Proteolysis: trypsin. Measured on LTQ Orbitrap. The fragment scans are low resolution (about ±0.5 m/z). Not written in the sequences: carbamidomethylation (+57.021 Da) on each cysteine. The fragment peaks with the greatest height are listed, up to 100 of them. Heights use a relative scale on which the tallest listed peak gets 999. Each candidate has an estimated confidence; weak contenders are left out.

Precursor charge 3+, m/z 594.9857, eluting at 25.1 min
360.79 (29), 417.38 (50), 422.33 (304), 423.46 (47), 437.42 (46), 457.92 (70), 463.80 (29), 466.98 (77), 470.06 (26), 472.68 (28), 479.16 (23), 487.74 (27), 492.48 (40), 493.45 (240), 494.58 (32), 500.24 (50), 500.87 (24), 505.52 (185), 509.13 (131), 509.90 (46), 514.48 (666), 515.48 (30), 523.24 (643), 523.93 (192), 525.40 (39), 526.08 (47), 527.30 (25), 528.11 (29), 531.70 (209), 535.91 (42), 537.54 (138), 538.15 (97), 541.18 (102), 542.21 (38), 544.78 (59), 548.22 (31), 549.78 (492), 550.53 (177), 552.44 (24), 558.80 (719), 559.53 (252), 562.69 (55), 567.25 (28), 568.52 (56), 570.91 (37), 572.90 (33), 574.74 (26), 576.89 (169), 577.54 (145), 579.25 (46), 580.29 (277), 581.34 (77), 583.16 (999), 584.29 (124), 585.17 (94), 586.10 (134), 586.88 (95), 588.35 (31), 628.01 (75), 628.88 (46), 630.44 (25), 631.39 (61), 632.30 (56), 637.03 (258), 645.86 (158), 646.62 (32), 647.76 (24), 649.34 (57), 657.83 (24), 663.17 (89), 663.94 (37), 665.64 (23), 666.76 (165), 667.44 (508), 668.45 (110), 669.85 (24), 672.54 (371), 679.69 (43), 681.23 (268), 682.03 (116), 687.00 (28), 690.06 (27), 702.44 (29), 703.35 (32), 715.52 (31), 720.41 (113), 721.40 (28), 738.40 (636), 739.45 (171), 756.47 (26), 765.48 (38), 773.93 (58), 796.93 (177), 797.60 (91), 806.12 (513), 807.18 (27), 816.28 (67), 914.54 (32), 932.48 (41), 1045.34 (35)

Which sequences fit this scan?
ATPR(+6)PDSNSLASSAPATK(+6) (confidence 99%)

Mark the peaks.
y4 422.33
y5 493.45
y5 iso1 494.58
y15^3+ 505.52
b10-H2O^2+ 514.48
b10^2+ 523.24
b11^2+ 558.80
y6 580.29
y6 iso1 581.34
b13-H2O^2+ 637.03
b13^2+ 645.86
y7 667.44
y7 iso1 668.45
b14-H2O^2+ 672.54
y8-H2O 720.41
y8-H2O iso1 721.40
y8 738.40
y8 iso1 739.45
y16^2+ 806.12
b9 932.48